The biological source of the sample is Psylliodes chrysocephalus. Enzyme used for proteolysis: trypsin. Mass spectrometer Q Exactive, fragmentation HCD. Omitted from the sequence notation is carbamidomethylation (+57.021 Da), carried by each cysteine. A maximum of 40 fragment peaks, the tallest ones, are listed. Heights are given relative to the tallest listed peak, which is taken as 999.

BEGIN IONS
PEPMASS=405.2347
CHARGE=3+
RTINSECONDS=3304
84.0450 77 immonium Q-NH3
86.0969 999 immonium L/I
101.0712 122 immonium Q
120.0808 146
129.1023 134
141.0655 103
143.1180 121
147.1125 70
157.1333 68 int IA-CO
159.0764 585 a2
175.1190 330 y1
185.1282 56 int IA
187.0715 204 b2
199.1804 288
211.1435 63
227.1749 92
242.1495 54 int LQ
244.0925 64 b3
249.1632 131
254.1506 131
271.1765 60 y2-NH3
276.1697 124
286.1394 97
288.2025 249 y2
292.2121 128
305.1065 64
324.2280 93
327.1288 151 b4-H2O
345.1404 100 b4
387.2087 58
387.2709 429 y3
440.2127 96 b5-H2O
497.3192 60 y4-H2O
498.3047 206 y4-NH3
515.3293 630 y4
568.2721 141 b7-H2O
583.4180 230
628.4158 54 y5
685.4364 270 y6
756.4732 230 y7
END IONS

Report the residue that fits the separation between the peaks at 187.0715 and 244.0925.
The step is 57.0210; glycine (G) has residue mass 57.0215 and matches it.

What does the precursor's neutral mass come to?
Computed: 1212.682 Da. Method: (m/z − 1.00728) × 3.

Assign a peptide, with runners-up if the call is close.
DAGTIAGLQVLR - 0.99

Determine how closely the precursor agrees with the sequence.
Error -0.3 ppm vs. calculated m/z 405.2348.

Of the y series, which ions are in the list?
y1, y2, y3, y4, y5, y6 and y7.

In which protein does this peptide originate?
Heat shock 70 kDa protein cognate 4 (PSYICH_LOCUS11085, A0A9P0D3D0), residues 161 to 172.